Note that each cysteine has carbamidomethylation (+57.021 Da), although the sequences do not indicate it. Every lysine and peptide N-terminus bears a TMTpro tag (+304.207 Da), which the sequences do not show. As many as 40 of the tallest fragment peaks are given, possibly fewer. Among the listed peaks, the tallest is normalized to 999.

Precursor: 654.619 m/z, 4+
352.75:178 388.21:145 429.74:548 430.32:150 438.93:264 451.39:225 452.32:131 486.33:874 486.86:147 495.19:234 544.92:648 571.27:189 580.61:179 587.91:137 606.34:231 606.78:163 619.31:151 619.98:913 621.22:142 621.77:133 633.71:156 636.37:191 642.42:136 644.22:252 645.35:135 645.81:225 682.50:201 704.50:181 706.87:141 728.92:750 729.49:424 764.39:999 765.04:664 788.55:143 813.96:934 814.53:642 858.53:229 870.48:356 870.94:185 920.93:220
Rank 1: SALGAATLVAGAAHHLALDEVPAR
Reliability: almost certain
Modified residues: only the fixed ones | Theoretical neutral mass: 2614.4516 Da | Explained intensity: 38% | Bonds covered: 7 of 23 | Species: Streptomyces formicae
Fragment assignments: 571.27: y5 | 870.48: y8 | 728.92: y14^2+ | 486.33: y14^3+ | 764.39: y15^2+ | 813.96: y16^2+ | 920.93: y18^2+ | 704.50: b5 | 858.53: b7-18 | 644.22: b18^3+ or b12^2+

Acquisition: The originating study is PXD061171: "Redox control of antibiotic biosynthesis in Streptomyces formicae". Sample from Streptomyces formicae. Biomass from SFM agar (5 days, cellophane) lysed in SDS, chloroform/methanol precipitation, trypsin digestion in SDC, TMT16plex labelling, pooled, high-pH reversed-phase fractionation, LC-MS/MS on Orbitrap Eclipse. Sample details: material: whole-cell biomass; medium: SFM agar; time: 5 days growth. The digestion used trypsin. Instrument: Orbitrap Eclipse, CID. Expect fragment mass errors of up to 0.5 m/z.